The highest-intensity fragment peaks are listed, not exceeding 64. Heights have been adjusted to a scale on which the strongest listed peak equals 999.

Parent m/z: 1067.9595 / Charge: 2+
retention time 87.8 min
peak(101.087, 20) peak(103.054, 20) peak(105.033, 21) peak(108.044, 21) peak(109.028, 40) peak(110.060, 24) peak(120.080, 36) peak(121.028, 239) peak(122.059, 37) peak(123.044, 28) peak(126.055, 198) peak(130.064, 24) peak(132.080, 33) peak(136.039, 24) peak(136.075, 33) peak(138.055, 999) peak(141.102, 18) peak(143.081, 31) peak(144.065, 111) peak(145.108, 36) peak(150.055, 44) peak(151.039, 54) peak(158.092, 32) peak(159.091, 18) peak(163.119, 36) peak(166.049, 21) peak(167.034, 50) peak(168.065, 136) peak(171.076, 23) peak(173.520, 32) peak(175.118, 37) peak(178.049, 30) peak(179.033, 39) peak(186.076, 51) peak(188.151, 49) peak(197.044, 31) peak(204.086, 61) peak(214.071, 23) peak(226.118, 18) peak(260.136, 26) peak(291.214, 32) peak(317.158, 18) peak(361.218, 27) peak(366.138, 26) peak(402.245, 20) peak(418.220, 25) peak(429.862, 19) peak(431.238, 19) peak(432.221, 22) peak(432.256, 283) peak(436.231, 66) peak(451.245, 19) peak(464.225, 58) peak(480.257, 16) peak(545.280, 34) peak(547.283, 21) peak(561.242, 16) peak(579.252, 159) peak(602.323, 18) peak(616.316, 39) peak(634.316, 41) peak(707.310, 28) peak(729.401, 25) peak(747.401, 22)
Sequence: (+144.10)-N(+0.98)GFDQC(+57.02)DYGWLSDASVR (very strong)
Chemical formula: C89[13C]3H131N24[15N]O32S
Calculated monoisotopic mass: 2133.9184 Da
Precursor mass error: -6.5 ppm
Share of listed intensity explained: 25%
Backbone bonds with an ion: 11 of 16
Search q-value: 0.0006
Measured neutral mass: 2133.904 Da
Interpreted peaks:
- y1, 175.118
- y3, 361.218
- y4, 432.256
- y5, 547.283
- y6, 634.316
- y7, 747.401
- b1, 260.136
- b2, 317.158
- b3, 464.225
- b4, 579.252
- b5, 707.310
- y1-NH3, 158.092
- b4-H2O, 561.242
- a3, 436.231
- Imm-F, 120.080
- Imm-Y, 136.075
- Imm-W, 159.091
- whole tag, 145.108

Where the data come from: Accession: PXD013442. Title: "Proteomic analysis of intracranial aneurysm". The sample analysed here came from Homo sapiens. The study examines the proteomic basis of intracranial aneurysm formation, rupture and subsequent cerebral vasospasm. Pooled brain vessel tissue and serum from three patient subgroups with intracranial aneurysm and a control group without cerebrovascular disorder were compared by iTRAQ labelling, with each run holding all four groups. Sample details: material: brain vessel tissue; groups in itraq mix: control and three intracranial aneurysm subgroups (pooled). The sample was digested using trypsin. Fragmentation by HCD; spectra measured on LTQ Orbitrap.